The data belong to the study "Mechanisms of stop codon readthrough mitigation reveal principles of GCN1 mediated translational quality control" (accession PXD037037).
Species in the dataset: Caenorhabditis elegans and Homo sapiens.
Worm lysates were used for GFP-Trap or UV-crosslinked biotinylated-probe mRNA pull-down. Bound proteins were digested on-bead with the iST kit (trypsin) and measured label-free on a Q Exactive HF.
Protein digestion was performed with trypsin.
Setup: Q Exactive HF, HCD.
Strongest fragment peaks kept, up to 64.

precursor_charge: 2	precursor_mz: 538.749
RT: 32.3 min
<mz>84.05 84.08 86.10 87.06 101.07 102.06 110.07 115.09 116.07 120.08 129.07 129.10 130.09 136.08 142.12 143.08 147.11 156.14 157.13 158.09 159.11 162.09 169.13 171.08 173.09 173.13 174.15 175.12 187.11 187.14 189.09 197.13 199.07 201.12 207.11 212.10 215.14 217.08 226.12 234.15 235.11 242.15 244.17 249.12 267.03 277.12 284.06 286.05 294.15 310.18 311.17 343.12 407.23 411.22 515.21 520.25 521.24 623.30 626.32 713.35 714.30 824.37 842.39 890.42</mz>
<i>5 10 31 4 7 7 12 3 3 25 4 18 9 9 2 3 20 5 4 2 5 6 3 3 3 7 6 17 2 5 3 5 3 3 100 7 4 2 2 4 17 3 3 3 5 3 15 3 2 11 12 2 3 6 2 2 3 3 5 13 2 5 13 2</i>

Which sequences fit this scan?
  SFESSGATYK | secure, 99%

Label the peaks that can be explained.
imm E-H2O = 84.05 | imm K-NH3 = 84.08 | int(GA-CO) = 101.07 | imm E = 102.06 | imm F = 120.08 | int(GA) = 129.07 | y1-H2O = 129.10 | y1-NH3 = 130.09 | imm Y = 136.08 | y1 = 147.11 | int(AT) = 173.09 | int(ES-CO) = 189.09 | int(ES-H2O) = 199.07 | a2 = 207.11 | int(ES) = 217.08 | b2 = 235.11 | int(FE-CO) = 249.12 | int(FE) = 277.12 | y2 = 310.18 | y3 = 411.22 | y6 = 626.32 | y7 = 713.35 | y8-H2O = 824.37 | y8 = 842.39

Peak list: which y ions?
y1, y2, y3, y6, y7 and y8.